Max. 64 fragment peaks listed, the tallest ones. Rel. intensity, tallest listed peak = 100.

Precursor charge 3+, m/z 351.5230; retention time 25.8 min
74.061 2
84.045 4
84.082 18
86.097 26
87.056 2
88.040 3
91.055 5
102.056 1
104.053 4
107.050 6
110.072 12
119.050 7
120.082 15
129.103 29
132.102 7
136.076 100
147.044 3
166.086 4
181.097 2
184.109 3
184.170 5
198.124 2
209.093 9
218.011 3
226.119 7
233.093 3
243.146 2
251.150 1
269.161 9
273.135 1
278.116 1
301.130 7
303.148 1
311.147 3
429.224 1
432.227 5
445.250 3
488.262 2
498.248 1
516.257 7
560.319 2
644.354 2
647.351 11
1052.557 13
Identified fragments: K-NH3 immonium 84.082, L/I immonium 86.097, N immonium 87.056, H immonium 110.072, y1 132.102, Y immonium 136.076, internal NK 243.146, y2-H2O 251.150, y2 269.161, internal YH-CO 273.135, b2 278.116, internal YH 301.130, internal KYH 429.224, y3 432.227, y7^2+ 445.250, internal SKYH 516.257, y4 560.319, y5 647.351, prec 1052.557
Likeliest peptide: YNKSKYHL
Reliability: almost certain, 99%
Runners-up: none close
Modifications: none; Monoisotopic mass: 1051.5451 Da; Precursor mass error: +2.0 ppm; Share of listed intensity explained: 64%; Neutral mass: 1051.547 Da

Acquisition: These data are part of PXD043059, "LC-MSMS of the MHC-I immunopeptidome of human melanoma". The sample material stems from Homo sapiens. Experimental condition: extract: MHC class I immunoprecipitated peptides. Note that the peptides were measured with no protease digestion. The measurements were made on orbitrap.